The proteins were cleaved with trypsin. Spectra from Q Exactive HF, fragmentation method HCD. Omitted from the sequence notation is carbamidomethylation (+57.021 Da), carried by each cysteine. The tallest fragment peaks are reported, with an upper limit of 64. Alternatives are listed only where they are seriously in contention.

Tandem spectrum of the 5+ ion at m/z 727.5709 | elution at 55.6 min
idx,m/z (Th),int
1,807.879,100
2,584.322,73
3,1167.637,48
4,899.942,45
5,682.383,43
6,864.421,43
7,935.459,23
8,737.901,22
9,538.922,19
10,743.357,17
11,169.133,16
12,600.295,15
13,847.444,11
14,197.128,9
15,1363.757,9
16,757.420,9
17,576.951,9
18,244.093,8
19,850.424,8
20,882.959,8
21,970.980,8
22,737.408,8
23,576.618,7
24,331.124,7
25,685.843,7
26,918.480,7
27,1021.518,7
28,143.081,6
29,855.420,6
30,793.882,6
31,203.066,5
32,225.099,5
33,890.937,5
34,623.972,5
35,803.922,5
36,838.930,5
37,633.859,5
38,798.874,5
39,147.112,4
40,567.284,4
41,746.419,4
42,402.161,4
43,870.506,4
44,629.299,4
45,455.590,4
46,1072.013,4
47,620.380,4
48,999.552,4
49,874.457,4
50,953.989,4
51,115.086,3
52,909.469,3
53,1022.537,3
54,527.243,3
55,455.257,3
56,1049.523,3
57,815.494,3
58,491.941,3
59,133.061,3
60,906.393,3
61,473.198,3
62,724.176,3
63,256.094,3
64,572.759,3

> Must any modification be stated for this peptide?
No, none.

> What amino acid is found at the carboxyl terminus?
That is lysine (K).

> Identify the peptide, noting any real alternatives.
SHSEHTQVHTLLDEIAAASDQPVPAELHATTSLK
How sure: 0.99
Alternatives: -

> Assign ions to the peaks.
115.086,int(AA-CO)
143.081,int(AA)
147.112,y1
169.133,int(PV-CO)
197.128,int(PV)
203.066,int(SD)
225.099,b2
244.093,int(DQ)
331.124,int(SDQ)
402.161,int(ASDQ)
455.257,y13^3+
455.590,y13^3+ isotope
538.922,b14^3+
572.759,b10^2+
576.618,b15^3+
576.951,b15^3+ isotope
584.322,y11^2+
600.295,b16^3+
623.972,b17^3+
629.299,b11^2+
633.859,y12^2+
682.383,y13^2+
685.843,b12^2+
737.408,y14-H2O^2+
737.901,y14-NH3^2+
743.357,b13^2+
746.419,y14^2+
757.420,y7
798.874,b14-H2O^2+
803.922,y15^2+
807.879,b14^2+
838.930,y16-NH3^2+
847.444,y16^2+
855.420,b24^3+
864.421,b15^2+
870.506,y8
874.457,y17-NH3^2+
882.959,y17^2+
890.937,b16-H2O^2+
899.942,b16^2+
909.469,y18-H2O^2+
918.480,y18^2+
935.459,b17^2+
953.989,y19^2+
970.980,b18^2+
999.552,y9
1072.013,b20^2+
1167.637,y11
1363.757,y13

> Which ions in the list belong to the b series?
b2, b10, b11, b12, b13, b14, b15, b16, b17, b18, b20 and b24.

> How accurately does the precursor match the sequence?
The mass error is +3.0 ppm, as the calculated m/z is 727.5687.